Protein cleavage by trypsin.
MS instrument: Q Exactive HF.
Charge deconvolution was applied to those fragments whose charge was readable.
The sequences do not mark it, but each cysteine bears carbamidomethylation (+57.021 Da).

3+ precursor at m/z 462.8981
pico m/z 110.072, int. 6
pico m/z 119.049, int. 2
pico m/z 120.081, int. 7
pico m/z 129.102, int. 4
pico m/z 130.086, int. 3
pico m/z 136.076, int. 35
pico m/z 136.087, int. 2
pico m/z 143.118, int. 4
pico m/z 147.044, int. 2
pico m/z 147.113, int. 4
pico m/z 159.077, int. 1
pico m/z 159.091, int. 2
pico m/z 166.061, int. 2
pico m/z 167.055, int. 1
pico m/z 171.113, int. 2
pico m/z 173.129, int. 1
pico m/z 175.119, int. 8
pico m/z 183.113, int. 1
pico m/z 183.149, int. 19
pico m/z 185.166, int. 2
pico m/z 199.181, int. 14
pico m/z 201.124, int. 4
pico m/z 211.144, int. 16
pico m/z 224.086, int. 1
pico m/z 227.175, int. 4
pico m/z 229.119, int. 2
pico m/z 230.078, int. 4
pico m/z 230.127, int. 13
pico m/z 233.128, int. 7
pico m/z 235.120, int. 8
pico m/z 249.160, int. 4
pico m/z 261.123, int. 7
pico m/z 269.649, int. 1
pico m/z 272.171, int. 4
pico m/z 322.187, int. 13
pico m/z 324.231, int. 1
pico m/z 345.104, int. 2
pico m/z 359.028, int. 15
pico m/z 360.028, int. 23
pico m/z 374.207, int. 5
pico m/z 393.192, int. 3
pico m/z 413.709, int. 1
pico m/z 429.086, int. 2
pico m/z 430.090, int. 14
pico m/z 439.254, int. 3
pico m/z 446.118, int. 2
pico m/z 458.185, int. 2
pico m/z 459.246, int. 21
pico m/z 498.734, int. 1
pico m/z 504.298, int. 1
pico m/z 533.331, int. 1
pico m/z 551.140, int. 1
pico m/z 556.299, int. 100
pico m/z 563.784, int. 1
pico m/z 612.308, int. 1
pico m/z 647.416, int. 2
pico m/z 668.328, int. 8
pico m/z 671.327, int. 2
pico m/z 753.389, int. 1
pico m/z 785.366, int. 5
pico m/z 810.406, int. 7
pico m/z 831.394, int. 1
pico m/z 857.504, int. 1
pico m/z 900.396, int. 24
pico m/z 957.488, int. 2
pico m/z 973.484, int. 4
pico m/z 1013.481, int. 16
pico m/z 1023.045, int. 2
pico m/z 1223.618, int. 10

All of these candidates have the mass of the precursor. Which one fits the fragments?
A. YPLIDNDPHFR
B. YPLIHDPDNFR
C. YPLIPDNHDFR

(A)

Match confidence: 0.99
Fragment ions: 110.072 = imm(H), 120.081 = imm(F), 136.076 = imm(Y), 175.119 = y1, 183.149 = PL-CO internal, 199.181 = LI-CO internal, 201.124 = ID-CO internal, 211.144 = PL internal, 227.175 = LI internal, 229.119 = ID internal, 230.078 = DN internal, 230.127 = y3 2+, 233.128 = a2, 235.120 = PH internal, 261.123 = b2, 322.187 = y2, 324.231 = PLI internal, 345.104 = DND internal, 374.207 = b3, 393.192 = y6 2+, 439.254 = PLID internal, 458.185 = IDND internal, 459.246 = y3, 498.734 = y8-NH3 2+, 556.299 = y4, 563.784 = y9 2+, 612.308 = y10 2+, 668.328 = PLIDND internal, 671.327 = y5, 785.366 = y6, 831.394 = b7, 900.396 = y7, 1013.481 = y8, 1223.618 = y10